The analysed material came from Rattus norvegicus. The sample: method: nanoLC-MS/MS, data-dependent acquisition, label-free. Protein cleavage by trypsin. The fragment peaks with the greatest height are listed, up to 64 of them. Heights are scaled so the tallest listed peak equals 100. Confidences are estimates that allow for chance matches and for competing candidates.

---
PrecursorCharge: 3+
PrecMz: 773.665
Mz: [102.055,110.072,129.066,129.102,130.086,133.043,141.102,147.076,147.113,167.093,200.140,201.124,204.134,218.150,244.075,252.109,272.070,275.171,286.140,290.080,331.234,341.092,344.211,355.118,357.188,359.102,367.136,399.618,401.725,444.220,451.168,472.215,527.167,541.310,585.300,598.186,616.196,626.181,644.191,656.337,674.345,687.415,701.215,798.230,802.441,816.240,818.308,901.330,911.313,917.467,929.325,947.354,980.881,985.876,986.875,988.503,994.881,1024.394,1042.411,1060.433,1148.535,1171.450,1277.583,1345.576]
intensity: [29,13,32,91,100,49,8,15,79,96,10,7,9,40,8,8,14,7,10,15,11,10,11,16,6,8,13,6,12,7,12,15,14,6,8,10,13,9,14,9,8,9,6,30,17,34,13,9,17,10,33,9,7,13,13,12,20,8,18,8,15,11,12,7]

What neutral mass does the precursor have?
The m/z less the proton mass (1.00728), all multiplied by 3, is 2317.973 Da.

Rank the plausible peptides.
EC(+57.02)C(+57.02)H(+57.02)GDLLEC(+57.02)ADDRAELAK
Confidence: fairly confident

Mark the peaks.
m/z 130.086: y1-17
m/z 129.102: y1-18
m/z 147.113: y1
m/z 133.043: Imm-C(cam)
m/z 218.150: y2
m/z 816.240: b6
m/z 929.325: b7
m/z 798.230: b6-18
m/z 102.055: a1
m/z 994.881: b16^2+
m/z 1042.411: b8
m/z 802.441: y7
m/z 911.313: b7-18
m/z 355.118: internal C(+57.02)H(+57.02)
m/z 472.215: internal DRAE
m/z 1148.535: y10
m/z 290.080: b2
m/z 272.070: b2-18
m/z 527.167: internal C(+57.02)H(+57.02)GD
m/z 644.191: b4
m/z 616.196: a4
m/z 110.072: Imm-H
m/z 367.136: internal H(+57.02)GD
m/z 985.876: b16-18^2+
m/z 988.503: y9
m/z 1277.583: y11
m/z 401.725: y7^2+
m/z 331.234: y3
m/z 344.211: y6^2+
m/z 1171.450: b9
m/z 200.140: y2-18
m/z 917.467: y8
m/z 286.140: internal GDL
m/z 687.415: y6
m/z 626.181: b4-18
m/z 901.330: a7
m/z 1024.394: b8-18
m/z 252.109: internal H(+57.02)G
m/z 201.124: y2-17
m/z 701.215: b5
m/z 399.618: b6-18^2+
m/z 357.188: internal RAE

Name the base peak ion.
m/z: 130.086 | Ion: y1-17 | Description: the last residue (K), charge 1+ after loss of ammonia

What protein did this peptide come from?
Albumin (Alb, P02770), residues 268 to 286.

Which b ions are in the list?
b2, b4, b5, b6, b7, b8, b9 and b16.

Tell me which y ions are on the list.
y1, y2, y3, y6, y7, y8, y9, y10 and y11.